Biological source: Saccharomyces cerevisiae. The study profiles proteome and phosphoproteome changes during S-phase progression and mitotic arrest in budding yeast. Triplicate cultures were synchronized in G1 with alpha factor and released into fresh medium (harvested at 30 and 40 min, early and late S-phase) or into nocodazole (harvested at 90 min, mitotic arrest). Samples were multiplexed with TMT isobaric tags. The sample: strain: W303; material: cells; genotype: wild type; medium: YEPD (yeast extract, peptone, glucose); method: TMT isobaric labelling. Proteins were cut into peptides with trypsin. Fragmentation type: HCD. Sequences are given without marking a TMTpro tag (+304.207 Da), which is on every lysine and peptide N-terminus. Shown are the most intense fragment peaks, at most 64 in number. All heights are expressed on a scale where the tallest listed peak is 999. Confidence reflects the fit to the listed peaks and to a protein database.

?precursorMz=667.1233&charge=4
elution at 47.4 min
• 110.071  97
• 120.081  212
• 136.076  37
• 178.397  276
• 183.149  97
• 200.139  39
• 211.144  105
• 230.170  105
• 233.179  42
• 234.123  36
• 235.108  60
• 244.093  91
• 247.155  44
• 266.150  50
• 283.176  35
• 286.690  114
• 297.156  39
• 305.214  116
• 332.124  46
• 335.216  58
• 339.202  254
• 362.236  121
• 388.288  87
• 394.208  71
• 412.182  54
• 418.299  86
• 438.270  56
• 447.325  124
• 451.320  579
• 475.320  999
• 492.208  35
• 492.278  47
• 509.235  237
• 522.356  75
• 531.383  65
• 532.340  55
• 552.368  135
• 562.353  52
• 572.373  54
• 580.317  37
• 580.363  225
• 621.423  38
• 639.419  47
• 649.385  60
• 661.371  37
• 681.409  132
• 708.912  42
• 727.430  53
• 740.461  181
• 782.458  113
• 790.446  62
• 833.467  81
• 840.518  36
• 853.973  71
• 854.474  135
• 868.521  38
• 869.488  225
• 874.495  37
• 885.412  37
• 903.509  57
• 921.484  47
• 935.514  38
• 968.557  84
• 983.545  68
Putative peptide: GLPPAQDFSAAPIQVSTTEK
Match probability: 99%
Could also be: none found
Modifications: only the fixed ones; Elemental formula: C107[13C]14H195N25[15N]4O37; Explained intensity: 65%; Protein's organism: Saccharomyces cerevisiae
Ion assignments:
475.320	b2
451.320	y1
339.202	internal PIQ
509.235	internal PPAQD
869.488	y5
580.363	y2
120.081	imm. F
740.461	b5
681.409	y3
447.325	a2
362.236	b1
305.214	tag ion
782.458	y4
211.144	internal LP
183.149	internal LP-CO
244.093	internal QD
968.557	y6
394.208	internal PPAQ
983.545	b7
235.108	internal FS
438.270	internal PIQV
572.373	b3
412.182	internal PAQD
562.353	y2-H2O
266.150	internal PPA
297.156	internal PAQ
868.521	b6